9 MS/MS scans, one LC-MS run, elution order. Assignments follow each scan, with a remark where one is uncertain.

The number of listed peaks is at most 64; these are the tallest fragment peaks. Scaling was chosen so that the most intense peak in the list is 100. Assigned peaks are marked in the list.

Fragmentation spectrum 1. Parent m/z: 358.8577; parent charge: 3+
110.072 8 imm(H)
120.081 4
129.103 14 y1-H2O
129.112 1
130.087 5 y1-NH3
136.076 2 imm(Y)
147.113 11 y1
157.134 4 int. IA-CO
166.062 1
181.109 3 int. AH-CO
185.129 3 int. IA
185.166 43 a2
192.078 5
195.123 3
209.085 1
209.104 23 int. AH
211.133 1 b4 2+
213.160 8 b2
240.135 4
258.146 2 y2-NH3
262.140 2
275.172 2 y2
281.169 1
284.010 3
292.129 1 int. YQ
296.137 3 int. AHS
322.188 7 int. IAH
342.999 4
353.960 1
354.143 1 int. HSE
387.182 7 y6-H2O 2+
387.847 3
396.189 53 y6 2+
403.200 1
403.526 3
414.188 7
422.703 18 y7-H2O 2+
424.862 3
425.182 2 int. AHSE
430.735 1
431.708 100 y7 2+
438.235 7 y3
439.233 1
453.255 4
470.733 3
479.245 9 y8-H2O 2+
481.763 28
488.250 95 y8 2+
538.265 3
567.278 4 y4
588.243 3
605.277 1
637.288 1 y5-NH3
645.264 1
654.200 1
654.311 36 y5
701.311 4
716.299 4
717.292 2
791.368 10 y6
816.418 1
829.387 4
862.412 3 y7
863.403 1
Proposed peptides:
- VIAHSEYQK | 99%
Mods: none; Calculated monoisotopic mass: 1073.5506 Da; From protein: 5-formyltetrahydrofolate cyclo-ligase (MTHFS, P49914); Protein's organism: Homo sapiens; Observed mass: 1073.551 Da; Residues whose order the peaks leave open: none

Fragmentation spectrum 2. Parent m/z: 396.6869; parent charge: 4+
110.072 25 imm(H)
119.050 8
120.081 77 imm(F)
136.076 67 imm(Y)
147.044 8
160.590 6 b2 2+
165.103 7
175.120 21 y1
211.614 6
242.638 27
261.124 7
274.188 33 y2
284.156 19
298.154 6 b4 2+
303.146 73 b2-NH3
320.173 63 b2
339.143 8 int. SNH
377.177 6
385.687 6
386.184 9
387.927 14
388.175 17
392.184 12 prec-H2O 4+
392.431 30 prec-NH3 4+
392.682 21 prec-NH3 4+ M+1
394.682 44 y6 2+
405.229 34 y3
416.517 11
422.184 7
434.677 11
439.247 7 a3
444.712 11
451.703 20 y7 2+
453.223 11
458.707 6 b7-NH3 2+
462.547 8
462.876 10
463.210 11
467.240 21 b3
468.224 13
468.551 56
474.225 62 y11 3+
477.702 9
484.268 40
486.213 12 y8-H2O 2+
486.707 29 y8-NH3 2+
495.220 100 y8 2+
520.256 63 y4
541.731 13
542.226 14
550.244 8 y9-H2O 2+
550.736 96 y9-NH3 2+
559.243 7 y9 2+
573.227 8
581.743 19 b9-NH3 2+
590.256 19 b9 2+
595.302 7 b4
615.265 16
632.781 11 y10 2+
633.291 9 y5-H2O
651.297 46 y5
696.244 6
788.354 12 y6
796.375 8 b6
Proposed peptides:
- YRFQSNHMDMVR | 99%
Mods: none; Calculated monoisotopic mass: 1582.7133 Da; From protein: 5-formyltetrahydrofolate cyclo-ligase (MTHFS, P49914); Protein's organism: Homo sapiens; Observed mass: 1582.718 Da; Residues whose order the peaks leave open: none

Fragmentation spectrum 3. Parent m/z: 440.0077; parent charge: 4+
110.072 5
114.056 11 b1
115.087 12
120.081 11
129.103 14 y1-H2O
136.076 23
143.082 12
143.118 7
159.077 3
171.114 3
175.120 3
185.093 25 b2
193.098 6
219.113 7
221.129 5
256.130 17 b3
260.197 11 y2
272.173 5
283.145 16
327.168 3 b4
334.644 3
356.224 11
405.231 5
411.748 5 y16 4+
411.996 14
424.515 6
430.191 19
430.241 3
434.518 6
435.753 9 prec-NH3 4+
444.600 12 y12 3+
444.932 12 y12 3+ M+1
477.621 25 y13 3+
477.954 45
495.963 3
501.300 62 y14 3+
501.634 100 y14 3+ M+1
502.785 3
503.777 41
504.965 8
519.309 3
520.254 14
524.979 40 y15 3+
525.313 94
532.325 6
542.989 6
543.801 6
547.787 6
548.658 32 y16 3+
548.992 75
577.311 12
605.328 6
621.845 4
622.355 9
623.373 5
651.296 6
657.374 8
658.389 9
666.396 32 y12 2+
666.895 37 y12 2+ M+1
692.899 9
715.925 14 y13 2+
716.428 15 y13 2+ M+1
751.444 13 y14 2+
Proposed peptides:
- [Acetyl]-AAAAVSSAKRSLRGELK | 90%
Mods: acetylation on the N-terminus; Calculated monoisotopic mass: 1755.9955 Da; From protein: 5-formyltetrahydrofolate cyclo-ligase (MTHFS, P49914); Protein's organism: Homo sapiens; Observed mass: 1756.002 Da; Residues whose order the peaks leave open: S6-E15, L16-K17

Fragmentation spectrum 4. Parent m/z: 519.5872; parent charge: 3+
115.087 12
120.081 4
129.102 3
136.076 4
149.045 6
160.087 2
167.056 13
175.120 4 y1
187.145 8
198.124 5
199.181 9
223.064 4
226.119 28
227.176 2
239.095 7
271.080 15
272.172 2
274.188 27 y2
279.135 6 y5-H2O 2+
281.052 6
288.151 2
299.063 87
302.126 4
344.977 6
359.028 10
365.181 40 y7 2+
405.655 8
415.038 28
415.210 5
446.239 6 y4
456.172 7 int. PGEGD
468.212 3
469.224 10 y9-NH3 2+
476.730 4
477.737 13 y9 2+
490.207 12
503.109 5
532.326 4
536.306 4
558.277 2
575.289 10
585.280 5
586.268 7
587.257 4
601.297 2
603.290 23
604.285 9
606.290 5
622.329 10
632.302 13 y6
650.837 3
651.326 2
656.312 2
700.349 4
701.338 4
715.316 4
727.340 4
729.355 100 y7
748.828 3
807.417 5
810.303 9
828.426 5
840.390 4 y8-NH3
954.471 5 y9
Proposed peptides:
- TSWN[Deamidated]IPQPGEGDVR | 80%
- TSWNIPQPGEGDVR isolated at M+1 | 10%
From protein: 5-formyltetrahydrofolate cyclo-ligase (MTHFS, P49914); Protein's organism: Homo sapiens; Observed mass: 1555.740 Da

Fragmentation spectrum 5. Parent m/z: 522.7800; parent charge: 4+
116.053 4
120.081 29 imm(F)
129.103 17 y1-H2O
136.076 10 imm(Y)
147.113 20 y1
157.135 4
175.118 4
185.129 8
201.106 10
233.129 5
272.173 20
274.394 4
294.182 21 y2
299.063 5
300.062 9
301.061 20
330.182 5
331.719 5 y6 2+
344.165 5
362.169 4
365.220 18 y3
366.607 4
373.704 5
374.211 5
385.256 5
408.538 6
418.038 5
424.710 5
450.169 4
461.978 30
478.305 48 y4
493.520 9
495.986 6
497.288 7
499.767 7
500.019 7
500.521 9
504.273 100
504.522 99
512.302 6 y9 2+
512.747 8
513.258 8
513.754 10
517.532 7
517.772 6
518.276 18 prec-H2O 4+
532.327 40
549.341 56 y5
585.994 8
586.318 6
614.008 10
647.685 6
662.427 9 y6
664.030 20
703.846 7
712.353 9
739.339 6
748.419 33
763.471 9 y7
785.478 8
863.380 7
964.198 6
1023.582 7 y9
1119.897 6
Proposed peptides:
- [Acetyl]-C[Carbamidomethyl]LQHQEVKPYTLALAFK | 99%
Mods: acetylation on the N-terminus and carbamidomethylation on C1; Calculated monoisotopic mass: 2087.0874 Da; From protein: 5-formyltetrahydrofolate cyclo-ligase (MTHFS, P49914); Protein's organism: Homo sapiens; Observed mass: 2087.091 Da; Residues whose order the peaks leave open: C1-K8, P9-Y10

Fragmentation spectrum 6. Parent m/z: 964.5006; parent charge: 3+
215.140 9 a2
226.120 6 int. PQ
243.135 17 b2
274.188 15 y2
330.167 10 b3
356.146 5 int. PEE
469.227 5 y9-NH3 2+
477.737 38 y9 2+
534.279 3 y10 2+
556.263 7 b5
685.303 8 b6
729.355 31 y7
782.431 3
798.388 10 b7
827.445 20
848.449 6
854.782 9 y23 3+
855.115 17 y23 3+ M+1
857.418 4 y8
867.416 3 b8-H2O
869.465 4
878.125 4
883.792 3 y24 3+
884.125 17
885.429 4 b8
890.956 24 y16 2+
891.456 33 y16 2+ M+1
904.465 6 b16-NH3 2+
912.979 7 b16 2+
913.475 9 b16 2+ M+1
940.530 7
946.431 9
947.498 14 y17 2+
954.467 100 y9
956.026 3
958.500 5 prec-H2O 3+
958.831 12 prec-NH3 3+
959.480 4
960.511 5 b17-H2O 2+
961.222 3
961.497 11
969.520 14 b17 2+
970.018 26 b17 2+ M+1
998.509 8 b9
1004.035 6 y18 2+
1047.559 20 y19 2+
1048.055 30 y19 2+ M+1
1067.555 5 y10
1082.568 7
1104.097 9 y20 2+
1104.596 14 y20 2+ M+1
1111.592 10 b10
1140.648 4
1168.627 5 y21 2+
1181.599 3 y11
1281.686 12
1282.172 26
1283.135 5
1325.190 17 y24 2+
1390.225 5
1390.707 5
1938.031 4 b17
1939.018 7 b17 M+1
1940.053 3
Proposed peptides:
- IESPEEISLLPKTSWNIPQPGEGDVR | 99%
Mods: none; Calculated monoisotopic mass: 2890.4713 Da; From protein: 5-formyltetrahydrofolate cyclo-ligase (MTHFS, P49914); Protein's organism: Homo sapiens; Observed mass: 2890.480 Da; Residues whose order the peaks leave open: I1-E2, P4-E5, P11-W15, P20-D24, V25-R26

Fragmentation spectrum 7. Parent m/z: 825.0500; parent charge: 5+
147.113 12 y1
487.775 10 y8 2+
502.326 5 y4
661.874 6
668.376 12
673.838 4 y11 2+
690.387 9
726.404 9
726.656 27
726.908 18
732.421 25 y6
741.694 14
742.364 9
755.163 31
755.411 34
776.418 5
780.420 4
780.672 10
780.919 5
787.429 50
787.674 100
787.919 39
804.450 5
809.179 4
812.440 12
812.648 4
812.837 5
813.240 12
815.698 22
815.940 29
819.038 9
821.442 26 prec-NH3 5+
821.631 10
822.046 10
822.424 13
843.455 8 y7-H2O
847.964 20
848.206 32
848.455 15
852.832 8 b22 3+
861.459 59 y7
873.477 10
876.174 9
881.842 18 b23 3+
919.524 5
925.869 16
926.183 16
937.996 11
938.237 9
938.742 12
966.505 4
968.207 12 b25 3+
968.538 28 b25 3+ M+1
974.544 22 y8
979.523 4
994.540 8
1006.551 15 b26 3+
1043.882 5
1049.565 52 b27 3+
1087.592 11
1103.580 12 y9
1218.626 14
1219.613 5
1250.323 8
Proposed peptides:
- VLSQKVIAHSEYQKSKRISIFLSMQDEIETEEIIK isolated at M+1 | 90%
Mods: none; Calculated monoisotopic mass: 4119.1926 Da; From protein: 5-formyltetrahydrofolate cyclo-ligase (MTHFS, P49914); Protein's organism: Homo sapiens; Observed mass: 4120.214 Da (M+1 peak); Residues whose order the peaks leave open: V1-L22, T30-E31, E32-I34

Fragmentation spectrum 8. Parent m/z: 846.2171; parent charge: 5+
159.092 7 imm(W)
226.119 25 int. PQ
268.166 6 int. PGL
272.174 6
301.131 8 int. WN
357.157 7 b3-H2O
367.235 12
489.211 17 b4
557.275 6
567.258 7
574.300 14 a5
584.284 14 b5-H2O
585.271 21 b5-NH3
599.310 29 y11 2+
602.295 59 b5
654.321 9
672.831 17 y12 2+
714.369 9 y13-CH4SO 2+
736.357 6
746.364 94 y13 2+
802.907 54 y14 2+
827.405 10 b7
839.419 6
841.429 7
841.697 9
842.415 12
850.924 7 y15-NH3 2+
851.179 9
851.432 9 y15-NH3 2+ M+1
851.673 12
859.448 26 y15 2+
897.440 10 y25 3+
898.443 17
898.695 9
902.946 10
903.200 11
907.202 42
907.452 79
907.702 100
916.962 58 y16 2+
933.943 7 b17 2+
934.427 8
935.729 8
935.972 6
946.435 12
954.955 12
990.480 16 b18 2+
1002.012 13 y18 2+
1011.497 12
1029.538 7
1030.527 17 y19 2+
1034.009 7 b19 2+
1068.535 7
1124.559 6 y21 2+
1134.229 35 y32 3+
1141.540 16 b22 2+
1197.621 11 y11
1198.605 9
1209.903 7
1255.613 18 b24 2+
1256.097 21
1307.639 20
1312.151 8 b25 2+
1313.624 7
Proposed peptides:
- TSWNIPQPGEGDVREEALSTGGLDLIFM[Oxidation]PGLGFDKHGNR | 90%
Mods: oxidation on M28; Calculated monoisotopic mass: 4226.0491 Da; From protein: 5-formyltetrahydrofolate cyclo-ligase (MTHFS, P49914); Protein's organism: Homo sapiens; Observed mass: 4226.049 Da; Residues whose order the peaks leave open: T1-N4, P6-Q7, P8-R14, E15-A17, P29-R39

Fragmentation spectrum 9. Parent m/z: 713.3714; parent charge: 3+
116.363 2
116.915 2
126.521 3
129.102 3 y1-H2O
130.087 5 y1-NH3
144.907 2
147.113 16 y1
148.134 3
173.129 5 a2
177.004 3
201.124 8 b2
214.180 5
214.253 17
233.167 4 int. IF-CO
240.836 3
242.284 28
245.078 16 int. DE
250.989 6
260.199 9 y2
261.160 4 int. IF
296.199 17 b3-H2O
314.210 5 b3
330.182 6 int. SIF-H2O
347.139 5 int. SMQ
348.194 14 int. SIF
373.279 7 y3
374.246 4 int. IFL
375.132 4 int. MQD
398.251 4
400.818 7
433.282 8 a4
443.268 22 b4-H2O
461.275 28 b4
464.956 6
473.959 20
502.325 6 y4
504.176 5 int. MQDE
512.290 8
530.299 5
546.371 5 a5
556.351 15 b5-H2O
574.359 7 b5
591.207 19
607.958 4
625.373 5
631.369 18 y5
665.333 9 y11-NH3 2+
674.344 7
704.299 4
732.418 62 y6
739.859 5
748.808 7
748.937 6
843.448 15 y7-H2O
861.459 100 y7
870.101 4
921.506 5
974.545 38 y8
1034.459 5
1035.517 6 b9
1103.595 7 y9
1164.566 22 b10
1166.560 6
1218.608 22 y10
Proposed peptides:
- ISIFLSMQDEIETEEIIK | 99%
Mods: none; Calculated monoisotopic mass: 2137.0864 Da; From protein: 5-formyltetrahydrofolate cyclo-ligase (MTHFS, P49914); Protein's organism: Homo sapiens; Observed mass: 2137.092 Da; Residues whose order the peaks leave open: I1-S2, S6-Q8

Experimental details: The sample was prepared from Homo sapiens. The proteins underwent trypsin digestion. Precursors were fragmented using HCD.